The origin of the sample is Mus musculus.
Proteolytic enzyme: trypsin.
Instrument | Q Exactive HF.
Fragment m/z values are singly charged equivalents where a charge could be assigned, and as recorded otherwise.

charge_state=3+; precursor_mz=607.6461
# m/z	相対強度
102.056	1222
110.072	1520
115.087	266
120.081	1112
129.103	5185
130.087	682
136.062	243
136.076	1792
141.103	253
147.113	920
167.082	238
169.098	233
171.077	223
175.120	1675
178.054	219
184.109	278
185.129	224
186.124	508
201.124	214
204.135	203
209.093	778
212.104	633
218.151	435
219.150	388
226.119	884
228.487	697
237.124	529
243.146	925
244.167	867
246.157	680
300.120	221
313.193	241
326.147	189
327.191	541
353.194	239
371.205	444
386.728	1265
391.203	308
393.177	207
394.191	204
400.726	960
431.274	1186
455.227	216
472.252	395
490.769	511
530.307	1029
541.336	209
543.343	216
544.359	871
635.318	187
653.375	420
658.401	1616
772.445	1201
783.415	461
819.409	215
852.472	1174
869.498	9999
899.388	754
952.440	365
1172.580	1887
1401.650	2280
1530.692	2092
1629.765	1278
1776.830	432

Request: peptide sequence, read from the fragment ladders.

At charge 3+, a precursor m/z of 607.6461 gives a neutral mass of 1819.916 Da.

For the y series, read from the C-terminus and start from water plus a proton (19.018):
y1 175.120: +156.102 = R
y2 246.157: +71.037 = A
y3 431.274: +185.117 = K(+57.02)
y4 544.359: +113.085 = L/I
y5 658.401: +114.042 = N
y6 772.445: +114.044 = N
y7 869.498: +97.053 = P
Intact peptide (MH+) less the final y ion: 951.43 = residues not identified by this step

b ions read from the N-terminal end; the starting point is a proton (1.007):
b2 243.146: +242.139 = tentatively E + L/I, or K + N, order unknown
b3 371.205: +128.059 = Q
b4 472.252: +101.047 = T
b5 635.318: +163.066 = Y
b(n) 952.440: +317.122 = tentatively M + W, order unknown

These singly charged ions give only part of the sequence: <gap 242.139>QTY<gap 317.122>PNNLK[Carbamidomethyl]AR. L stands for leucine or isoleucine, which have the same mass.

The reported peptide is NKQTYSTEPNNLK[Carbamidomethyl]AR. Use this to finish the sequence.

- NK: calculated 242.138, observed 242.139
- STE: calculated 317.122, observed 317.122
Calculated mass 1819.918 Da; observed 1819.916 Da.

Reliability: 0.90
Ions assigned: y1+ = 175.120, y2+ = 246.157, y3+ = 431.274, y4+ = 544.359, y5+ = 658.401, y6+ = 772.445, y6++ = 386.728, y7+ = 869.498, b2+ = 243.146, b3+ = 371.205, b4+ = 472.252, b5+ = 635.318, b8+ = 952.440, y7-NH3+ = 852.472, y8-H2O++ = 490.769, b2-NH3+ = 226.119, b3-H2O+ = 353.194, b4-NH3+ = 455.227, int PN-CO = 184.109, int PN = 212.104, int PNN = 326.147, int QTY = 393.177, Imm-E = 102.056, Imm-Y = 136.076